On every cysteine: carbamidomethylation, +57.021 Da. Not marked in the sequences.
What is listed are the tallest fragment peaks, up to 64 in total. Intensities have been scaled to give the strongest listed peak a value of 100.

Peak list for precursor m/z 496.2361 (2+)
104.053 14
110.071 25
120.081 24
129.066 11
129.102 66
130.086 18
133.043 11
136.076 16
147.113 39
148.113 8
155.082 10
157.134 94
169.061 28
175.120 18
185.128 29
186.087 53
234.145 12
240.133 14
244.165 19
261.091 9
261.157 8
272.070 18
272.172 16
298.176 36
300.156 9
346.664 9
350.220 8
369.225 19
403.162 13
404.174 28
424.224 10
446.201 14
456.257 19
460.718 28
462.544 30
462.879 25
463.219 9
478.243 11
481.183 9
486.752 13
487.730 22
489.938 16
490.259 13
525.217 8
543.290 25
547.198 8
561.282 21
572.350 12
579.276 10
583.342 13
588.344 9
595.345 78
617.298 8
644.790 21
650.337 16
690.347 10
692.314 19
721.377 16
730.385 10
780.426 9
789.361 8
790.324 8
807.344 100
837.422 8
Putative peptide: ALN(+0.98)MHYNK
Confidence: very high
Modifications: deamidation on N3 | Elemental formula: C43H66N12O13S | Matched intensity: 43% | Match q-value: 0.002 | Taxon: Mus musculus | Neutral mass: 990.458 Da
Explained peaks:
104.053 14 Imm-M
110.071 25 Imm-H
120.081 24 ?
129.066 11 ?
129.102 66 y(1)-H2O
130.086 18 y(1)-NH3
133.043 11 ?
136.076 16 Imm-Y
147.113 39 y(1)
148.113 8 ?
155.082 10 ?
157.134 94 a(2)
169.061 28 ?
175.120 18 ?
185.128 29 b(2)
186.087 53 ?
234.145 12 ?
240.133 14 ?
244.165 19 ?
261.091 9 ?
261.157 8 y(2)
272.070 18 ?
272.172 16 ?
298.176 36 ?
300.156 9 b(3)
346.664 9 y(5) 2+
350.220 8 ?
369.225 19 ?
403.162 13 ?
404.174 28 y(6) 2+
424.224 10 y(3)
446.201 14 ?
456.257 19 ?
460.718 28 y(7) 2+
462.544 30 ?
462.879 25 ?
463.219 9 ?
478.243 11 ?
481.183 9 ?
486.752 13 ?
487.730 22 precursor-NH3 2+
489.938 16 ?
490.259 13 ?
525.217 8 ?
543.290 25 ?
547.198 8 internal-N(+0.98)MHY
561.282 21 y(4)
572.350 12 ?
579.276 10 ?
583.342 13 ?
588.344 9 ?
595.345 78 ?
617.298 8 ?
644.790 21 ?
650.337 16 ?
690.347 10 ?
692.314 19 y(5)
721.377 16 ?
730.385 10 ?
780.426 9 ?
789.361 8 ?
790.324 8 y(6)-NH3
807.344 100 y(6)
837.422 8 ?

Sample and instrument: Sampled organism(s): Mus musculus. Sample details: strain: C57BL/6N; extract: nuclear lysate immunoprecipitation. The proteins were cleaved with trypsin. Tandem mass spectra were obtained on Orbitrap Exploris 480 by means of HCD fragmentation.